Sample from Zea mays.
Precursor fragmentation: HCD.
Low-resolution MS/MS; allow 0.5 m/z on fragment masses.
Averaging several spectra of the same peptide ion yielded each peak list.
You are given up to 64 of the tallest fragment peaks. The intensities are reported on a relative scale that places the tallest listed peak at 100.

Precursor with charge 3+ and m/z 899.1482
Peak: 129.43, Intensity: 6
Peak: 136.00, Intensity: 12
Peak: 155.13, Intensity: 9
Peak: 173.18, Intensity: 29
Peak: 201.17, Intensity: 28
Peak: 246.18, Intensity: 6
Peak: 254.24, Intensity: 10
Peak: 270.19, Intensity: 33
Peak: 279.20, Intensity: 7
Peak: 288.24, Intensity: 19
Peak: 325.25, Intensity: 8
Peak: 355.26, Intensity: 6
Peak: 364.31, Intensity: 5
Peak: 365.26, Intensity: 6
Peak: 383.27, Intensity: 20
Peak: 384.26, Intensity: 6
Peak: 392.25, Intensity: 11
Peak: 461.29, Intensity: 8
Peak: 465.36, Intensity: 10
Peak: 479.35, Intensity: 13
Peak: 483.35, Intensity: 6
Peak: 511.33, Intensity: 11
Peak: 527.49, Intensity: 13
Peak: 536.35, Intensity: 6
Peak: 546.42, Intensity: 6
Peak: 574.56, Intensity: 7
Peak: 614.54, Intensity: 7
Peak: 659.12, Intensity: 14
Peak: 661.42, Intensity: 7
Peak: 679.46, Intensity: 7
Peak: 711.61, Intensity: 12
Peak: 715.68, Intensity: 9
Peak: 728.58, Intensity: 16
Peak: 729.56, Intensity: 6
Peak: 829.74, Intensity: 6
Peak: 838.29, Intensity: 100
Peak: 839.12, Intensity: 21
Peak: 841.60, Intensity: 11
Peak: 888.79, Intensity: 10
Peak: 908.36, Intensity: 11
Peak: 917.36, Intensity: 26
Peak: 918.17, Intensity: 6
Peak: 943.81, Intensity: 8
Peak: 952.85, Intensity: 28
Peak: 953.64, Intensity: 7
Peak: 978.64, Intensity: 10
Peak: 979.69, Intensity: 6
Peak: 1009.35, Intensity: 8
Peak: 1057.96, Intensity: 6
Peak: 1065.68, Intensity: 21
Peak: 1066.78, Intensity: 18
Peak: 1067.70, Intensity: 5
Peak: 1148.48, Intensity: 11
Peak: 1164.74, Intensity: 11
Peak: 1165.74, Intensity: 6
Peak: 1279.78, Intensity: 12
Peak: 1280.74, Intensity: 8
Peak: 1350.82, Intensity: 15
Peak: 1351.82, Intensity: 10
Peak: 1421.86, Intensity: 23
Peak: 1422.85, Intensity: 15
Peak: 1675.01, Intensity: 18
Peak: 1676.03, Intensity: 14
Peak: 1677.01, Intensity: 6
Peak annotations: 246.18 is y2, 527.49 is y5, 614.54 is y6, 728.58 is y7, 841.60 is y8, 978.64 is y9, 1065.68 is y10, 1164.74 is y11, 1279.78 is y12, 1350.82 is y13, 1421.86 is y14, 1675.01 is y17, 838.29 is y17++, 888.79 is y18++, 917.36 is y19++, 952.85 is y20++, 1009.35 is y21++, 1148.48 is y23++, 201.17 is b2, 288.24 is b3, 679.46 is b6, 511.33 is b10++, 943.81 is y20-H2O++, 270.19 is b3-H2O, 383.27 is b4-H2O, 546.42 is b5-H2O, 661.42 is b6-H2O, 173.18 is a2, 536.35 is a5, 711.61 is y14++ or y22+++, 136.00 is imm Y, 384.26 is b4-H2O iso1, 729.56 is y7 iso1, 979.69 is y9 iso1, 1165.74 is y11 iso1, 1280.74 is y12 iso1, 1351.82 is y13 iso1, 1422.85 is y14 iso1, 1676.03 is y17 iso1
Top candidate: SLSLYDIAGTPGVAADVSHINSPALVK
Reliability: almost certain
Molecular formula: C120H195N31O39
Bond coverage: 19 of 26